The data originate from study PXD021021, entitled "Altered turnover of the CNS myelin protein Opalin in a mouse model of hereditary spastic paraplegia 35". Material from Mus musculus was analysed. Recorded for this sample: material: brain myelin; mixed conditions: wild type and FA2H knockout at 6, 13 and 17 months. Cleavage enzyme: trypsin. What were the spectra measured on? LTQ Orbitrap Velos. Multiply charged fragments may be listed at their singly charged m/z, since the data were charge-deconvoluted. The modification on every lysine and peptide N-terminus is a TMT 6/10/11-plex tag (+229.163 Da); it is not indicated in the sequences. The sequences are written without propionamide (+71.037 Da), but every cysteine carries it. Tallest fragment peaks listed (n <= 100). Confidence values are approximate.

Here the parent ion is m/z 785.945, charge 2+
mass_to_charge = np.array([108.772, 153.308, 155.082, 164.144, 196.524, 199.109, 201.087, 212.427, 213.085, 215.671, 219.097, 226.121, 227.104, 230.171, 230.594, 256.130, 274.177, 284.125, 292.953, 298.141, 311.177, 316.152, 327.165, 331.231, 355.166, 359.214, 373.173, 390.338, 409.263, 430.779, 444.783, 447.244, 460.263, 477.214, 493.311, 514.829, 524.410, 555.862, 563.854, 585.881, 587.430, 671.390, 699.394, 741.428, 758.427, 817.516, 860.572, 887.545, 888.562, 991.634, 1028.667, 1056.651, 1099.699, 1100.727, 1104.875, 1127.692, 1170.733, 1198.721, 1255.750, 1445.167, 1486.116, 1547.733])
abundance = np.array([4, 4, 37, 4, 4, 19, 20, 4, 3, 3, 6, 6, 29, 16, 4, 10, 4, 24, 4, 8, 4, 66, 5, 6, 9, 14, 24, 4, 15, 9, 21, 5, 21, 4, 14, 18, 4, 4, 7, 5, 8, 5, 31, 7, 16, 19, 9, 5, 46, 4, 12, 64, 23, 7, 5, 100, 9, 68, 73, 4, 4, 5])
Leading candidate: KTEAPAAAGPEA [99%]
Modified residues: only the fixed ones
Backbone bonds with an ion: 9 of 11
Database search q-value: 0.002
Species: Mus musculus
Peptide ends: one end was not made by the enzyme
What each peak is: 1127.692 [b7+], 1255.750 [b9+], 1198.721 [b8+], 316.152 [y3+], 1056.651 [b6+], 888.562 [b4+], 155.082 [int. GP], 227.104 [int. PE], 284.125 [int. GPE], 373.173 [y4+], 1099.699 [a7+], 201.087 [y2-H2O+], 817.516 [b3+], 199.109 [int. PE-CO], 230.171 [tag ion], 1170.733 [a8+], 355.166 [y4-H2O+], 298.141 [y3-H2O+], 587.430 [b1+], 741.428 [b11++], 226.121 [int. AGP], 219.097 [y2+]